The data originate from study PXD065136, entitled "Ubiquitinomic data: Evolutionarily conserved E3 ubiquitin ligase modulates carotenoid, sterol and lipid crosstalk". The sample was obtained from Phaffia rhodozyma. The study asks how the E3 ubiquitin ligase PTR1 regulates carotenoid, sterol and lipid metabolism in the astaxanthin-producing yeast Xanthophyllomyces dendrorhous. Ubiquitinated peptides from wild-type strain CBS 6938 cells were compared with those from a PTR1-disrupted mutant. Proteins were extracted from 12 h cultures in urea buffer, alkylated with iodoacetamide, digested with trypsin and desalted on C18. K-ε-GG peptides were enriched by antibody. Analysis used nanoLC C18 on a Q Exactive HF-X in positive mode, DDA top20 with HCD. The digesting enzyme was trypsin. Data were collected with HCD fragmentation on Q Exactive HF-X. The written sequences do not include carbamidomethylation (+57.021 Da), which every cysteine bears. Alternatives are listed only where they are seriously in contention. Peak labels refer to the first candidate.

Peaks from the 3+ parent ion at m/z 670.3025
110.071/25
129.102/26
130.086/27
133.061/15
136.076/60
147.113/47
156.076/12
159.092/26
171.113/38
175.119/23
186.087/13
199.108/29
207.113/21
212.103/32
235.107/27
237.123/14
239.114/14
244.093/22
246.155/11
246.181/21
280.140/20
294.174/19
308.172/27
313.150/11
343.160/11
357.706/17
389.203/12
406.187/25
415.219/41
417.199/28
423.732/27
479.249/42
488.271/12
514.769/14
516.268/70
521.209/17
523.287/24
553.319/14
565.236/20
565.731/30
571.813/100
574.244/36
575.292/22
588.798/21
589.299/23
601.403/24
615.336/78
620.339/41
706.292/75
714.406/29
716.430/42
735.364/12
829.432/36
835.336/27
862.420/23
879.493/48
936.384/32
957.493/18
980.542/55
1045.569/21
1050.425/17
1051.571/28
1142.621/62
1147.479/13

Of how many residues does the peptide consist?
Number of residues: 17.

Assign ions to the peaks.
y1 = 175.119 | y2 = 246.155 | y3 = 406.187 | y4 = 521.209 | y6 = 706.292 | y7 = 835.336 | y8 = 936.384 | y9 = 1050.425 | y10 = 1147.479 | y10++ = 574.244 | b7 = 862.420 | y10-H2O++ = 565.236 | y10-NH3++ = 565.731 | internal PNT = 313.150 | imm. W = 159.092

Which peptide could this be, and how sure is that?
1. WTK[GG]GFGAPNTEGQDCAR	0.99

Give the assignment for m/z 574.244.
Peak at m/z 574.244, assigned y10++: the last 10 residues (PNTEGQDCAR), charge 2+.